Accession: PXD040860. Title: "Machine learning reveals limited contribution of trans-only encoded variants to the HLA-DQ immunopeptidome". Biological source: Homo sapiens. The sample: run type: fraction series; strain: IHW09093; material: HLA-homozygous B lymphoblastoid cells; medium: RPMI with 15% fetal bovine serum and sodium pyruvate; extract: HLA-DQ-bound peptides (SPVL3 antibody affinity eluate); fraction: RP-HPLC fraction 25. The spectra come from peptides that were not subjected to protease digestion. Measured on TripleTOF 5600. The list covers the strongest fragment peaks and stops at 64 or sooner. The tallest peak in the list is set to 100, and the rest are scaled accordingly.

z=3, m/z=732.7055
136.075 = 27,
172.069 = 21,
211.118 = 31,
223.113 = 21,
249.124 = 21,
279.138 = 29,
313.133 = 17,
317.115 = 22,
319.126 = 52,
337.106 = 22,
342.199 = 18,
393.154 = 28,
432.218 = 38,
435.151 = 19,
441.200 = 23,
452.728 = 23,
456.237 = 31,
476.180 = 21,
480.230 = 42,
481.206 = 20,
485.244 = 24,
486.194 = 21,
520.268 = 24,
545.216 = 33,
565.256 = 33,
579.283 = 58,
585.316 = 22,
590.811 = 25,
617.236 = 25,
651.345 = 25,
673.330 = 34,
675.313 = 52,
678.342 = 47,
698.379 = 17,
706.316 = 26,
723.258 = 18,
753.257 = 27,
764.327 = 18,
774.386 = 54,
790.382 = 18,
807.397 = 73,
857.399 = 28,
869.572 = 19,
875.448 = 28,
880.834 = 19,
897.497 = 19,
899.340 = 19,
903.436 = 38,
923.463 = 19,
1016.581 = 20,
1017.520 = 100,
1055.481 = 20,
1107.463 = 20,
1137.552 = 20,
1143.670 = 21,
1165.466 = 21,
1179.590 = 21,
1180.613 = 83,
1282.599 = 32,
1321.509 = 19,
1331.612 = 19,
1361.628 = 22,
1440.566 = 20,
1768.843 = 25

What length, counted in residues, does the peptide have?
A total of 18 residues.

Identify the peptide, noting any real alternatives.
INHDVVEPLYIEVDQIYH [high]

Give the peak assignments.
136.08 -> immonium Y, 432.22 -> y(3), 452.73 -> b(8)++, 579.28 -> b(5), 590.81 -> b(10)++, 675.31 -> y(5), 774.39 -> y(6), 790.38 -> b(7)-NH3, 807.40 -> b(7), 903.44 -> y(7), 1017.52 -> b(9), 1179.59 -> y(9), 1180.61 -> b(10)

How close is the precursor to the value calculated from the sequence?
From the calculated m/z, 732.7039, an error of +2.2 ppm follows.

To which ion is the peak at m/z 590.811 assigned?
Assignment for m/z 590.811: b(10)++, i.e. the first 10 residues (INHDVVEPLY), charge 2+.

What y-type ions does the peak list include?
y3, y5, y6, y7 and y9.

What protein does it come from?
UDP-glucuronic acid decarboxylase 1 (UXS1, Q8NBZ7), residues 141 to 158.